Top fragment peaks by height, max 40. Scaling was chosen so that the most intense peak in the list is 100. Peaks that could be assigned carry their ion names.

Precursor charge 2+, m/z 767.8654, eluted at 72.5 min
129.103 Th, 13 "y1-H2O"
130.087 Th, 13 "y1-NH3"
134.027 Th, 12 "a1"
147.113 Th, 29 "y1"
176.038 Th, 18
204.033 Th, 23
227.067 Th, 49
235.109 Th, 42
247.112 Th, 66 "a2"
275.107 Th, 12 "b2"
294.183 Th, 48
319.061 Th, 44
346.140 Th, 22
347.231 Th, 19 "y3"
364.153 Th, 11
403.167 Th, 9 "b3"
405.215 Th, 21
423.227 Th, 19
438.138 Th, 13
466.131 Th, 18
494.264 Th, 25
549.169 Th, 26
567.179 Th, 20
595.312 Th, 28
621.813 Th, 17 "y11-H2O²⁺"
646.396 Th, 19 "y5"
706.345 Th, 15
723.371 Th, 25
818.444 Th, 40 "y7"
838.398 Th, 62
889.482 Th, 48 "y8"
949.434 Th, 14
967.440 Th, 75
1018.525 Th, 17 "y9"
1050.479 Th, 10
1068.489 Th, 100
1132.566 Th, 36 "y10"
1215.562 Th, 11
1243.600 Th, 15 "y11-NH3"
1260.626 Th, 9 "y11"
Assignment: C[Carboxymethyl]IQNEAGDWLTVK (confidence 0.99)
Modified residues: carboxymethylation on C1; Monoisotopic mass: 1533.7133 Da; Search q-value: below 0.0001; Precursor neutral mass: 1533.716 Da

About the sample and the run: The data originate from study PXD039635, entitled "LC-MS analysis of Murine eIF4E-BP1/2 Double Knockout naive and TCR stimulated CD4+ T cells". Sample: Mus musculus. Sample conditions: material: CD4+ T cells. The protease used was trypsin. Acquisition instrument: Orbitrap Fusion.